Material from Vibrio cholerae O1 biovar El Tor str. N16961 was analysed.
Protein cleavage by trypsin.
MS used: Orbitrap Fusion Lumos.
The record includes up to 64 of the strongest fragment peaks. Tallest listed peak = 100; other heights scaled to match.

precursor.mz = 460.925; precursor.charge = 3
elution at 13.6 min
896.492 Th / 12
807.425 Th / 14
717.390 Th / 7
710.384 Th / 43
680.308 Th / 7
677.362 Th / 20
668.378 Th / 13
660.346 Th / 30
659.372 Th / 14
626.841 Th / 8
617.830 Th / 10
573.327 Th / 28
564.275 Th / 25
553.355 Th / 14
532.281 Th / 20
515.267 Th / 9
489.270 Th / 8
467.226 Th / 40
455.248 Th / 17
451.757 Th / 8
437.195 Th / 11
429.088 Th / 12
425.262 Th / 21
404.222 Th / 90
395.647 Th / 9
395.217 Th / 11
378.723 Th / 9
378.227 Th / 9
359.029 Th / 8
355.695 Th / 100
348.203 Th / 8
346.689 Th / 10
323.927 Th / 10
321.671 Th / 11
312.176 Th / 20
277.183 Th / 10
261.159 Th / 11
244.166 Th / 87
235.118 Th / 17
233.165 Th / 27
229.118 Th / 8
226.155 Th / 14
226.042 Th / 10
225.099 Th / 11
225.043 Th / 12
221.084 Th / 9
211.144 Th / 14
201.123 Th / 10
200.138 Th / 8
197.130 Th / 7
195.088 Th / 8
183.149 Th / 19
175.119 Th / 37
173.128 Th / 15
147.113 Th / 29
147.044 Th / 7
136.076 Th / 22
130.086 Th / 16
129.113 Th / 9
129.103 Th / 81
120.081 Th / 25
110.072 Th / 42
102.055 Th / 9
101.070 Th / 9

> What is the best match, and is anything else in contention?
KENIDLDKIHR (99%)

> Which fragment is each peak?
{"y1": 175.119, "y2": 312.176, "y3": 425.262, "y4": 553.355, "y4(2+)": 277.183, "y5": 668.378, "y7": 896.492, "y10(2+)": 626.841, "y10-H2O(2+)": 617.830, "precursor-NH3(3+)": 455.248, "Imm-E": 102.055, "Imm-H": 110.072, "Imm-R": 129.113}